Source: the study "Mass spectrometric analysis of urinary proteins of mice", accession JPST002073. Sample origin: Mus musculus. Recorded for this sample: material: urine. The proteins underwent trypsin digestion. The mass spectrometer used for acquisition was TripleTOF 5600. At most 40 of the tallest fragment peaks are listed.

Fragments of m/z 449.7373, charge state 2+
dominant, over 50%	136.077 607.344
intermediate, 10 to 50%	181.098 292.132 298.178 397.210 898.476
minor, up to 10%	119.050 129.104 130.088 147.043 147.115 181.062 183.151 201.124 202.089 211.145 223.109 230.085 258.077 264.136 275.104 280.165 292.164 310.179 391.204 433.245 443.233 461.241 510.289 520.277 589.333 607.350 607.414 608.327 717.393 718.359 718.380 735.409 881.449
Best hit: YQPISYK, firm
Mods: none | Error: +0.5 ppm | Matched intensity: 82% | Precursor neutral mass: 897.460 Da | Residues the ladder does not order: none
Annotation:
129.104,y1-18
130.088,y1-17
136.077,imm Y
147.115,y1
183.151,int PI-28
201.124,int IS
211.145,int PI
264.136,a2
275.104,b2-17
280.165,int PIS-18
292.132,b2
298.178,int PIS
310.179,y2
397.210,y3
461.241,int PISY
510.289,y4
589.333,y5-18
607.344,y5
717.393,y6-18
718.380,y6-17
735.409,y6
898.476,precursor